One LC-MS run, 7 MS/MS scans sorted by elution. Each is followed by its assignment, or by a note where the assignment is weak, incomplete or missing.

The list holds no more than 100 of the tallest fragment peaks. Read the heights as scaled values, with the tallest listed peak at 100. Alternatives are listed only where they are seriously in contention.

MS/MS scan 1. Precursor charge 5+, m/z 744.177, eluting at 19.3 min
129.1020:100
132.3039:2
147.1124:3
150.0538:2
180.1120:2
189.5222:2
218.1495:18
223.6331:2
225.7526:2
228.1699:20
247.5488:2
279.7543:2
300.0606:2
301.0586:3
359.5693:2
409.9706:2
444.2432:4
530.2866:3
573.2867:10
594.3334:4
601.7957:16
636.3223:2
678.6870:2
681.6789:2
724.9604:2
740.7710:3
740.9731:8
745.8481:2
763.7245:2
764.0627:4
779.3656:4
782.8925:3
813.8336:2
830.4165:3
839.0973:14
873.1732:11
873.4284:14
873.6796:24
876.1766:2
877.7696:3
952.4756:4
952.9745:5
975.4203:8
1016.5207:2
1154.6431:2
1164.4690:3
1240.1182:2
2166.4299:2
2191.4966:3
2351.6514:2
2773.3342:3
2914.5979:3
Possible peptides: {"VKTEDEKEKDPEEKKEVTEEEKTKEEKPEAK": "90%"}
Mods: none
Organism: Homo sapiens
Measured neutral mass: 3715.849 Da
Ions assigned: 129.1020 y1-H2O; 147.1124 y1; 218.1495 y2; 228.1699 b2; 444.2432 y4; 530.2866 y9^2+; 573.2867 b5; 594.3334 y10^2+; 601.7957 b10^2+; 740.7710 p-NH3^5+; 740.9731 p-NH3^5+ isotope; 763.7245 y19^3+; 764.0627 y19^3+ isotope; 779.3656 b13^2+; 830.4165 b7; 839.0973 y21^3+; 952.4756 y16^2+; 952.9745 y16^2+ isotope; 1016.5207 y17^2+

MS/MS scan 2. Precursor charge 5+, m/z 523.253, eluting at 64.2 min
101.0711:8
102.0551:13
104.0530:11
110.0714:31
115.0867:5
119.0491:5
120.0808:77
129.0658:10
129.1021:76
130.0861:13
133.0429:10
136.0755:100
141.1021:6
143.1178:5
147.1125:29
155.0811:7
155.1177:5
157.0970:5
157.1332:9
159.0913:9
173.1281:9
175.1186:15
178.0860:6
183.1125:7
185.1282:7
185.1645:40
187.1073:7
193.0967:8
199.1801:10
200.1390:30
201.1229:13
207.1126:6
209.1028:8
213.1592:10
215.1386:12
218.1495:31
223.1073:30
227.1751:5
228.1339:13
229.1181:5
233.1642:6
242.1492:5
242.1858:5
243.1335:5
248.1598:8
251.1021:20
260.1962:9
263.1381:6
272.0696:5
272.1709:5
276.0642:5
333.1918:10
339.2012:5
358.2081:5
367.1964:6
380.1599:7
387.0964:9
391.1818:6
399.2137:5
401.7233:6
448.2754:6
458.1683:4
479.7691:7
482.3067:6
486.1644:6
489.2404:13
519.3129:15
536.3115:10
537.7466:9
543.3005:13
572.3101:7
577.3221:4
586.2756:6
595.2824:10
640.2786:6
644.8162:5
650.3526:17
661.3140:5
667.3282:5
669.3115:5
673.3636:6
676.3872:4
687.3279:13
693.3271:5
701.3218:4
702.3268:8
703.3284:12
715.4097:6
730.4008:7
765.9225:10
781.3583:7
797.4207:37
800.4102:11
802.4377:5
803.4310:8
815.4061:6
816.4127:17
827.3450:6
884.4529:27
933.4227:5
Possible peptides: {"VIEC[+57.0215]DVVKDYAFVHM[+15.9949]EKEADAK": "60%"}
Measured neutral mass: 2611.229 Da
Ions assigned: 102.0551 imm E; 104.0530 imm M; 110.0714 imm H; 120.0808 imm F; 129.1021 y1-H2O; 130.0861 y1-NH3; 133.0429 imm C(cam); 136.0755 imm Y; 147.1125 y1; 185.1645 a2; 200.1390 y2-H2O; 201.1229 y2-NH3; 213.1592 b2; 218.1495 y2; 537.7466 y9^2+; 687.3279 y12-H2O^2+

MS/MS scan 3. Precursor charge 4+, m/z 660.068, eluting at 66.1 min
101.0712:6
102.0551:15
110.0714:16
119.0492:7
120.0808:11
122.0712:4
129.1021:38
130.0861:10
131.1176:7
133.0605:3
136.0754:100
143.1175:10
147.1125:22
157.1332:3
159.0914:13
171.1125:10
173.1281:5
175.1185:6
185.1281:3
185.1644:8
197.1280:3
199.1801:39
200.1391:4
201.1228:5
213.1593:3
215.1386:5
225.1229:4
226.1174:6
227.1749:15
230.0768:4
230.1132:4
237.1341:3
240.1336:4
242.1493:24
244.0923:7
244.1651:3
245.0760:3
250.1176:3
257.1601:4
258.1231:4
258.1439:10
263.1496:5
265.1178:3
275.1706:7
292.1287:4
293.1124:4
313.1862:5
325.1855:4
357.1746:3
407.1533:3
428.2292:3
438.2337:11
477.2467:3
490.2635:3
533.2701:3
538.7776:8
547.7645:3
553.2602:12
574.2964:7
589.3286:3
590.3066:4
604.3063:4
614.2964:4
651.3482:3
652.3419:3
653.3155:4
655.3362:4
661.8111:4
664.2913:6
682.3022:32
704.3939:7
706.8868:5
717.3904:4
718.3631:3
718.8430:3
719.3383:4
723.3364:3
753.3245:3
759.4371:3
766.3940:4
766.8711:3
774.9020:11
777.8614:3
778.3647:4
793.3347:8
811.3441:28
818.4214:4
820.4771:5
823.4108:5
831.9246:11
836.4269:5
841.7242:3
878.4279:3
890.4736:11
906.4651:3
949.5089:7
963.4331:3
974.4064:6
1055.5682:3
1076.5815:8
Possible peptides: {"LLTQHENIKNEIDNYEEDYQK as its M+1 isotope": "90%"}
Mods: none
Organism: Homo sapiens
Measured neutral mass: 2636.243 Da (M+1 peak)
Ions assigned: 101.0712 imm Q; 102.0551 imm E; 110.0714 imm H; 129.1021 y1-H2O; 130.0861 y1-NH3; 136.0754 imm Y; 147.1125 y1; 197.1280 int LT-H2O; 199.1801 a2; 215.1386 int LT; 227.1749 b2; 230.0768 int DN; 230.1132 int TQ; 244.0923 int EN; 245.0760 int ED; 257.1601 y2-H2O; 258.1439 y2-NH3; 265.1178 int YE-CO; 275.1706 y2; 292.1287 int YQ; 293.1124 int YE; 357.1746 int ENI; 407.1533 int NYE; 438.2337 y3; 553.2602 y4; 664.2913 y5-H2O; 682.3022 y5; 717.3904 b12^2+; 766.3940 b13-NH3^2+; 774.9020 b13^2+; 793.3347 y6-H2O; 811.3441 y6; 818.4214 b7-H2O; 823.4108 b14-NH3^2+; 831.9246 b14^2+; 836.4269 b7; 841.7242 y20^3+; 949.5089 b8; 974.4064 y7

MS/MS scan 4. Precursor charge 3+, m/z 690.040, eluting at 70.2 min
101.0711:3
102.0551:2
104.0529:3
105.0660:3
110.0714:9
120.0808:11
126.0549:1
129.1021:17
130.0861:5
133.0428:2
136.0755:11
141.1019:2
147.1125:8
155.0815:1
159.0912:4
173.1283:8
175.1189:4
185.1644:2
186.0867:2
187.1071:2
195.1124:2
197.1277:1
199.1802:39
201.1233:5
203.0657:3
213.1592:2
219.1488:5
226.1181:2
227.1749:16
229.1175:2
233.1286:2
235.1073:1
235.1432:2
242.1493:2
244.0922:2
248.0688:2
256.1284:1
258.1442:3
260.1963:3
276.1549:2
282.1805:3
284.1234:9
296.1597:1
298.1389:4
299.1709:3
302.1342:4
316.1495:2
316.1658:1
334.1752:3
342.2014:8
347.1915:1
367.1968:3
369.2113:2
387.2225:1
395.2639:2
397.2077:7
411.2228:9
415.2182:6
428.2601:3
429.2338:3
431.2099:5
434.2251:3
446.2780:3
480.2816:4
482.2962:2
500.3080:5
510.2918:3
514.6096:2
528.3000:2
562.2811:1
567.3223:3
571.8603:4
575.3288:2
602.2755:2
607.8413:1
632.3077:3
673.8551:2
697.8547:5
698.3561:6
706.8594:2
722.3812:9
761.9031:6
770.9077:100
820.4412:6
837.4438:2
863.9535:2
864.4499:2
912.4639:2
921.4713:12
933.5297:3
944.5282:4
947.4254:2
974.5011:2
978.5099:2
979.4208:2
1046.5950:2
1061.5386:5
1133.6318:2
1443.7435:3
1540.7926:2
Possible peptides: {"LLDSVPPTAISHFKQSAEK": "99%"}
Mods: none
Organism: Homo sapiens
Measured neutral mass: 2067.098 Da
Ions assigned: 101.0711 imm Q; 102.0551 imm E; 110.0714 imm H; 120.0808 imm F; 129.1021 y1-H2O; 130.0861 y1-NH3; 147.1125 y1; 173.1283 int IS-CO; 187.1071 int SV; 195.1124 int PP; 197.1277 int VP; 199.1802 a2; 201.1233 int IS; 203.0657 int DS; 227.1749 b2; 229.1175 int LD; 258.1442 y2-H2O; 276.1549 y2; 284.1234 int DSV-H2O; 296.1597 int PPT; 298.1389 int LDS-H2O; 302.1342 int DSV; 316.1495 int LDS; 342.2014 b3; 347.1915 y3; 367.1968 int PPTA; 411.2228 b4-H2O; 415.2182 int LDSV; 429.2338 b4; 434.2251 y4; 480.2816 int PPTAI; 500.3080 a5; 510.2918 b5-H2O; 528.3000 b5; 562.2811 y5; 673.8551 y12^2+; 722.3812 y13^2+; 761.9031 y14-H2O^2+; 770.9077 y14^2+; 820.4412 y15^2+; 837.4438 y7; 863.9535 y16^2+; 864.4499 y16^2+ isotope; 912.4639 y17-H2O^2+; 921.4713 y17^2+; 974.5011 y8; 1061.5386 y9; 1443.7435 y13

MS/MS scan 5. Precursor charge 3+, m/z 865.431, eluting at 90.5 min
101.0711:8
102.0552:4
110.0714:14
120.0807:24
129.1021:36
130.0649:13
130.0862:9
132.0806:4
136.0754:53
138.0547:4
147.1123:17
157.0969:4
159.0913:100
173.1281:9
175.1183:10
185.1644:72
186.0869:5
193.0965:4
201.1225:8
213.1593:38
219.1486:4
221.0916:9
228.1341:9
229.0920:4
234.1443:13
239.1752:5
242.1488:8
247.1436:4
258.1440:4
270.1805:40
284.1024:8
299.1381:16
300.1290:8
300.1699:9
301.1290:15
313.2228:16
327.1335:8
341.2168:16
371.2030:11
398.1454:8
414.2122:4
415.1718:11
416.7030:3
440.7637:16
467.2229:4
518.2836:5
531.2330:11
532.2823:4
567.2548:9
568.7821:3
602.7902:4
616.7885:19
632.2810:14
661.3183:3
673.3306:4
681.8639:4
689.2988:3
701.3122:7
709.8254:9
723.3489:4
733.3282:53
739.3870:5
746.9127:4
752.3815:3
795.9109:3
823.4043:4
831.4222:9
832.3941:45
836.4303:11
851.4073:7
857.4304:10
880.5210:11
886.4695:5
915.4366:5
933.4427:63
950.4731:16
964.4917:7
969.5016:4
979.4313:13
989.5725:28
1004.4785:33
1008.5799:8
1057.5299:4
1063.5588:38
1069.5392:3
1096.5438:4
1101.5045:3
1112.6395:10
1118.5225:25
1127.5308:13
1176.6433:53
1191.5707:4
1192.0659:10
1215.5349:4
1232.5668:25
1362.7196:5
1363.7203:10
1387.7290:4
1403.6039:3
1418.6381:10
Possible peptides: {"IVGAPM[+15.9949]HDLLLWNNATVTTC[+57.0215]HSK": "99%"}
Mods: oxidation on M6 and carbamidomethylation on C20
Organism: Homo sapiens
Measured neutral mass: 2593.271 Da
Ions assigned: 110.0714 imm H; 129.1021 y1-H2O; 130.0862 y1-NH3; 147.1123 y1; 157.0969 int VG; 159.0913 imm W; 173.1281 int TV-CO; 185.1644 a2; 186.0869 int NA; 201.1225 int TV; 213.1593 b2; 228.1341 int VGA; 229.0920 int NN; 234.1443 y2; 270.1805 b3; 300.1290 int NNA; 300.1699 int LW; 301.1290 int WN; 313.2228 a4; 341.2168 b4; 371.2030 y3; 414.2122 int LWN; 415.1718 int WNN; 416.7030 y7^2+; 467.2229 y8^2+; 531.2330 y4; 532.2823 b10^2+; 616.7885 y11^2+; 632.2810 y5; 681.8639 b12^2+; 701.3122 y12-NH3^2+; 709.8254 y12^2+; 723.3489 int PM[+15.9949]HDLL; 733.3282 y6; 795.9109 b14^2+; 831.4222 b15^2+; 832.3941 y7; 915.4366 y8-H2O; 933.4427 y8; 950.4731 b9; 1004.4785 y9; 1063.5588 b10; 1101.5045 y10-NH3; 1112.6395 b11-CH4SO; 1118.5225 y10; 1127.5308 y19^2+; 1176.6433 b11; 1191.5707 y21^2+; 1192.0659 y21^2+ isotope; 1215.5349 y11-NH3; 1232.5668 y11; 1362.7196 b12; 1418.6381 y12

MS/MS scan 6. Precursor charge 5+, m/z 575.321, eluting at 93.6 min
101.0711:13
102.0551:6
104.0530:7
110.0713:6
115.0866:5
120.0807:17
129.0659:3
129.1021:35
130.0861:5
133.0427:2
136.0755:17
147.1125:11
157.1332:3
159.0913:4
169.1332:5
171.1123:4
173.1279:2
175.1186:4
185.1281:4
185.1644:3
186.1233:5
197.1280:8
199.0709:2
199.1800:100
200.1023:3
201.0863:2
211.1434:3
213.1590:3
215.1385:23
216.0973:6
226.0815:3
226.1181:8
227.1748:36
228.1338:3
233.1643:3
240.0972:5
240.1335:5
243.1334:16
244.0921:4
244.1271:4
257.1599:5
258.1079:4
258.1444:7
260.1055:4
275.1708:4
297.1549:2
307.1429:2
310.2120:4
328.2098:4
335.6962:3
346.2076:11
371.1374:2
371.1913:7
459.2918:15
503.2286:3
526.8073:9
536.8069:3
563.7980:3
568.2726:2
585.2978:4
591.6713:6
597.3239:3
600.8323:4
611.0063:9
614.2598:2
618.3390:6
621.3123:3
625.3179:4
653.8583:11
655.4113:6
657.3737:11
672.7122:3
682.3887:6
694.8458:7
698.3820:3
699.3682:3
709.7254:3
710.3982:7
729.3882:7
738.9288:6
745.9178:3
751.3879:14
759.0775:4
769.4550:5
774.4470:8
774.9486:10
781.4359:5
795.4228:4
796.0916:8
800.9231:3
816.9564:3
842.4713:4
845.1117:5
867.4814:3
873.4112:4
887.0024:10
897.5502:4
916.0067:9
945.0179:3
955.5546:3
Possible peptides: {"LILEQMQKDPQALSEHLKNPVIAQK as its M+1 isotope": "90%"}
Mods: none
Organism: Homo sapiens
Measured neutral mass: 2871.569 Da (M+1 peak)
Ions assigned: 101.0711 imm Q; 102.0551 imm E; 104.0530 imm M; 110.0713 imm H; 129.1021 y1-H2O; 130.0861 y1-NH3; 147.1125 y1; 199.1800 a2; 227.1748 b2; 257.1599 y2-H2O; 258.1444 y2-NH3; 275.1708 y2; 297.1549 int PQA; 310.2120 int PVI; 328.2098 y6^2+; 346.2076 y3; 371.1913 int LEQ; 459.2918 y4; 503.2286 int MQKD; 591.6713 y16^3+; 655.4113 y6; 672.7122 y18^3+; 682.3887 y12^2+; 738.9288 y13^2+; 759.0775 y20^3+; 769.4550 y7; 774.4470 y14^2+; 774.9486 y14^2+ isotope; 887.0024 y16^2+; 897.5502 y8

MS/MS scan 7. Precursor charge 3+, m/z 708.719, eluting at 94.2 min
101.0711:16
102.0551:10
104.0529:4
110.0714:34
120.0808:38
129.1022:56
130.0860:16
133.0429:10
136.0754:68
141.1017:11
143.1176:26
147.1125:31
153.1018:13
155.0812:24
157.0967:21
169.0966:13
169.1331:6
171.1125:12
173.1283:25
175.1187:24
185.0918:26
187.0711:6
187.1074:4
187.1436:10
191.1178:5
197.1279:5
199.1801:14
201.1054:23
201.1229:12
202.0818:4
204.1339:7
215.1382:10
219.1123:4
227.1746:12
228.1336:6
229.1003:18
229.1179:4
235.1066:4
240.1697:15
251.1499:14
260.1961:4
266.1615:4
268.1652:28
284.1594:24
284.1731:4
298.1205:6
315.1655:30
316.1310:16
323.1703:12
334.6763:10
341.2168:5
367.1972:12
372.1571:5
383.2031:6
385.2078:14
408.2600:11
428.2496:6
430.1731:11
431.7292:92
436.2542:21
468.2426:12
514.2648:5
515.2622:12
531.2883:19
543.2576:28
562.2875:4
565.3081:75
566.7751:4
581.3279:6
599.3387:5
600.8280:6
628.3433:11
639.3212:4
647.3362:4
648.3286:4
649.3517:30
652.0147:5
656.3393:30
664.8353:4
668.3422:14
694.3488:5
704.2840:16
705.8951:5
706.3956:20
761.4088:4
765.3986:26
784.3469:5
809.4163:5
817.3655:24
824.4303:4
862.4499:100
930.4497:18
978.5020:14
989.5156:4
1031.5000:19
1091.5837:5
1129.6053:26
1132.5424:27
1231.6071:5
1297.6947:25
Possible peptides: {"VAPMSNLLPAPGLPPHGQQAK as its M+1 isotope": "85%"}
Mods: none
Organism: Homo sapiens
Measured neutral mass: 2123.135 Da (M+1 peak)
Ions assigned: 101.0711 imm Q; 104.0529 imm M; 110.0714 imm H; 129.1022 y1-H2O; 130.0860 y1-NH3; 143.1176 a2; 147.1125 y1; 153.1018 b2-H2O; 171.1125 b2; 201.1229 y2-NH3; 240.1697 a3; 268.1652 b3; 298.1205 int PMS-H2O; 315.1655 int SNL; 316.1310 int PMS; 323.1703 int PAPG; 334.6763 y6^2+; 341.2168 int NLL; 383.2031 y7^2+; 428.2496 int SNLL; 430.1731 int PMSN; 431.7292 y8^2+; 436.2542 int PAPGL; 514.2648 y5-NH3; 531.2883 y5; 543.2576 int PMSNL; 565.3081 y11^2+; 600.8280 y12^2+; 649.3517 y13^2+; 656.3393 int PMSNLL; 668.3422 y6; 705.8951 y14^2+; 706.3956 y14^2+ isotope; 765.3986 y7; 809.4163 b8-NH3; 862.4499 y8; 1091.5837 b11; 1129.6053 y11; 1297.6947 y13

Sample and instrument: The sample analysed here came from Homo sapiens. Recorded for this sample: method: strong cation exchange fractionation; extract: strong cation exchange peptide fraction; fraction: SCX fraction X. Digestion: trypsin. The fragmentation method was HCD.